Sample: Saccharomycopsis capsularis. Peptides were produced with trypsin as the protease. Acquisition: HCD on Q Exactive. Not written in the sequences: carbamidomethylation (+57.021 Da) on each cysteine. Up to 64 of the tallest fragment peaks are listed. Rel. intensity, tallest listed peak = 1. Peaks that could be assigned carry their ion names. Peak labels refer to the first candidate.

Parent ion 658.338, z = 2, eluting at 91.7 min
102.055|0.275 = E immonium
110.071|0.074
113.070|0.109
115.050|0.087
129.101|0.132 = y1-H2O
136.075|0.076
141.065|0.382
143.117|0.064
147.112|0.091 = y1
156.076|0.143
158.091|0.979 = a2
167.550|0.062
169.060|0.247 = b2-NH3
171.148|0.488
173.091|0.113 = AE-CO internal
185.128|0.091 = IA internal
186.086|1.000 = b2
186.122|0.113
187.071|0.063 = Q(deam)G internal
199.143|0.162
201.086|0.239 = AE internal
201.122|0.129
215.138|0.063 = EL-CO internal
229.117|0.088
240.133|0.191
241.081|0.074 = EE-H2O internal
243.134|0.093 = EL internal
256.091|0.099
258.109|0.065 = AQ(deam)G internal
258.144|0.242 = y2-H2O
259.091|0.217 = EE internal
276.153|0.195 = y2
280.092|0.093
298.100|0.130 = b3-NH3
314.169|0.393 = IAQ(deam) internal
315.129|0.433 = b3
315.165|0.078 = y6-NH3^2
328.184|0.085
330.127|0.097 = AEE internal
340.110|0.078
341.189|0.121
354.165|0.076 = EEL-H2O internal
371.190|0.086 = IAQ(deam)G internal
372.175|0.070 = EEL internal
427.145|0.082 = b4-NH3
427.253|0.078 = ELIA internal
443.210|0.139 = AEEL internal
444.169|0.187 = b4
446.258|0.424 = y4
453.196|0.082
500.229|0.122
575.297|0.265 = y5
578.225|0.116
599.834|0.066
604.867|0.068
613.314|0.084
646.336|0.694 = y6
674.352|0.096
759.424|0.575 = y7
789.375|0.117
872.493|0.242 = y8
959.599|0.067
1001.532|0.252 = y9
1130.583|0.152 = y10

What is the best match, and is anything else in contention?
  NAEELIAQ(deam)GIEK	almost certain

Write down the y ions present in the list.
y1, y2, y4, y5, y6, y7, y8, y9 and y10.

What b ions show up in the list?
b2, b3 and b4.

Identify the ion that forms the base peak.
m/z 186.086 is assigned as b2, that is, the first 2 residues (NA), charge 1+.

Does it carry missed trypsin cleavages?
Zero.